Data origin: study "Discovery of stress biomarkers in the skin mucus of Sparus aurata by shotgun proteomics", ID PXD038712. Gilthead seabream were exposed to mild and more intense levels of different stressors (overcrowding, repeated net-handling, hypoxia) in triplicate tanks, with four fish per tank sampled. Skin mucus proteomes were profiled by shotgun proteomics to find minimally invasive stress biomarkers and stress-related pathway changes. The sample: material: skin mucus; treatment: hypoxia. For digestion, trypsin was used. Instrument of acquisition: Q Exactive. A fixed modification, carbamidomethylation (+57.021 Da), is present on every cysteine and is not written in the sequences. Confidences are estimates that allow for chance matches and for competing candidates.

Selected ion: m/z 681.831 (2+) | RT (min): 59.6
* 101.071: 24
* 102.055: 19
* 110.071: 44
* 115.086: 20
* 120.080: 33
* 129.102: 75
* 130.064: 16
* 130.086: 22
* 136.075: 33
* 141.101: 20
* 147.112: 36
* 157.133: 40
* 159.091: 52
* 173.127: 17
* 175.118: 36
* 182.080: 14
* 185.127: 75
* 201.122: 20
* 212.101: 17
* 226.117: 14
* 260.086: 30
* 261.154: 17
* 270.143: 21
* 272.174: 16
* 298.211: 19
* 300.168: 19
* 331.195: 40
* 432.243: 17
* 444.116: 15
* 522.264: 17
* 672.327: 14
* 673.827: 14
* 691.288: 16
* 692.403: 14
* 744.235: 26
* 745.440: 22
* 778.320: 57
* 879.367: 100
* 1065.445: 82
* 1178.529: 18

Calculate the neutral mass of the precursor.
By the relation M = (m/z − 1.00728) × 2, M is 1361.647 Da.

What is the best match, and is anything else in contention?
1. IAIWTSNCQNR | almost certain

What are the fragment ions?
m/z 101.07: imm Q
m/z 157.13: a2
m/z 159.09: imm W
m/z 175.12: y1
m/z 185.13: b2
m/z 272.17: int(IW-CO)
m/z 298.21: b3
m/z 300.17: int(IW)
m/z 691.29: y5
m/z 778.32: y6
m/z 879.37: y7
m/z 1065.45: y8
m/z 1178.53: y9

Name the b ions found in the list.
b2 and b3.

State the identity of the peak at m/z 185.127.
m/z 185.127 is due to b2, that is, the first 2 residues (IA), charge 1+.